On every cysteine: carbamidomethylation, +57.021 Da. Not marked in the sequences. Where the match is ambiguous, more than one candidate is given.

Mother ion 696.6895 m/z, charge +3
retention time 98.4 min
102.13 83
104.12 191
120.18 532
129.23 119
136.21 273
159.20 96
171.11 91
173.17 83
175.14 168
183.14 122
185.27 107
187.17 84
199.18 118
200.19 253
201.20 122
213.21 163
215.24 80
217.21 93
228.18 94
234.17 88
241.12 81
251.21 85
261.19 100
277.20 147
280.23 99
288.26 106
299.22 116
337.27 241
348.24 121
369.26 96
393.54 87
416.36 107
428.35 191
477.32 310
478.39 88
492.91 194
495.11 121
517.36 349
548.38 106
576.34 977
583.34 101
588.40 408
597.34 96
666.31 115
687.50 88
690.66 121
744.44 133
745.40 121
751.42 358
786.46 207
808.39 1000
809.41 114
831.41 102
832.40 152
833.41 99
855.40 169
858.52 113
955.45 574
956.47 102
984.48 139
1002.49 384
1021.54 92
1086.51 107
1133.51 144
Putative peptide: [Delta:H(2)C(2)]-IHAEVPLSEMFGYATQLR (confidence 75%)
Neutral mass: 2087.047 Da
Marked peaks:
102.13 83 [unassigned]
104.12 191 [M immonium]
120.18 532 [F immonium]
129.23 119 [unassigned]
136.21 273 [Y immonium]
159.20 96 [unassigned]
171.11 91 [unassigned]
173.17 83 [unassigned]
175.14 168 [y1]
183.14 122 [unassigned]
185.27 107 [unassigned]
187.17 84 [unassigned]
199.18 118 [unassigned]
200.19 253 [unassigned]
201.20 122 [unassigned]
213.21 163 [unassigned]
215.24 80 [unassigned]
217.21 93 [unassigned]
228.18 94 [unassigned]
234.17 88 [unassigned]
241.12 81 [unassigned]
251.21 85 [unassigned]
261.19 100 [unassigned]
277.20 147 [b2]
280.23 99 [unassigned]
288.26 106 [y2]
299.22 116 [unassigned]
337.27 241 [b6 2+]
348.24 121 [b3]
369.26 96 [unassigned]
393.54 87 [unassigned]
416.36 107 [y3]
428.35 191 [unassigned]
477.32 310 [b4]
478.39 88 [b4 iso1]
492.91 194 [b9-H2O 2+]
495.11 121 [unassigned]
517.36 349 [y4]
548.38 106 [a5]
576.34 977 [b5]
583.34 101 [unassigned]
588.40 408 [y5]
597.34 96 [unassigned]
666.31 115 [unassigned]
687.50 88 [unassigned]
690.66 121 [precursor-H2O 3+]
744.44 133 [unassigned]
745.40 121 [unassigned]
751.42 358 [y6]
786.46 207 [b7 or b14 2+]
808.39 1000 [y7]
809.41 114 [y7 iso1]
831.41 102 [unassigned]
832.40 152 [unassigned]
833.41 99 [unassigned]
855.40 169 [unassigned]
858.52 113 [unassigned]
955.45 574 [y8]
956.47 102 [y8 iso1]
984.48 139 [b9-H2O]
1002.49 384 [b9]
1021.54 92 [unassigned]
1086.51 107 [y9]
1133.51 144 [b10]

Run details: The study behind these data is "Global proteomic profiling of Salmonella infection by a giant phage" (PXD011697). Proteolysis was carried out with trypsin. Which instrument? Orbitrap Fusion Lumos. Fragment tolerance: 0.5 m/z.